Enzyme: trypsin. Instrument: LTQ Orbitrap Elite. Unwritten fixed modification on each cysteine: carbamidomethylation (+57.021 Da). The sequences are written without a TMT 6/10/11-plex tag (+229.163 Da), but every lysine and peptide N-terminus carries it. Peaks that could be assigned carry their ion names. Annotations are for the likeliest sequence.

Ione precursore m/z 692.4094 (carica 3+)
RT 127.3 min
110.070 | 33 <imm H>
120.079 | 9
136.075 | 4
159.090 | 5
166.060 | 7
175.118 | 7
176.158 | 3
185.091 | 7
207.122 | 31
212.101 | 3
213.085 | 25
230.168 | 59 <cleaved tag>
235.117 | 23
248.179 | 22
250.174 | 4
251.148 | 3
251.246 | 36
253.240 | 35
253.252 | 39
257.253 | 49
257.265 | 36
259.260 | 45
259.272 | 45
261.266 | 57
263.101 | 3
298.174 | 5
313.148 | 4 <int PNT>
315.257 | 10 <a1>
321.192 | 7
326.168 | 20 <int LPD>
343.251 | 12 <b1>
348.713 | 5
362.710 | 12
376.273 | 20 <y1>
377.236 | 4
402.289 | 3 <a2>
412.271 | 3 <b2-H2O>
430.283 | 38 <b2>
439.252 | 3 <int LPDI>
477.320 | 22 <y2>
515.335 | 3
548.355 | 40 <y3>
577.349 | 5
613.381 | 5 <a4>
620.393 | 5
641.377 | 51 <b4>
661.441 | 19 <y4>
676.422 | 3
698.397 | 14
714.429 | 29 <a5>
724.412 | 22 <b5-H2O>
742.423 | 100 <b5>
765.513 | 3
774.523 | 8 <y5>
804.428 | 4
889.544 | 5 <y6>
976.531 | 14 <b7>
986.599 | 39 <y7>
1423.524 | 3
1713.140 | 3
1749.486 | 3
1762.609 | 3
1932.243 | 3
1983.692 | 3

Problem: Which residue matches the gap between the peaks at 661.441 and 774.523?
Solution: Subtraction gives 113.082, which matches the residue mass of leucine or isoleucine (L/I) (113.084).

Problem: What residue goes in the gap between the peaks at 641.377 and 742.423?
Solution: The observed gap, 101.046, agrees with the residue mass of threonine (T), 101.048.

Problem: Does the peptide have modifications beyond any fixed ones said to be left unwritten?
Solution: None.

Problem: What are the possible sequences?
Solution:
  ISPNTPHLPDIIATK (confidence 99%)

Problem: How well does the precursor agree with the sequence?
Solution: Error in ppm: -6.2 (calculated m/z 692.4137).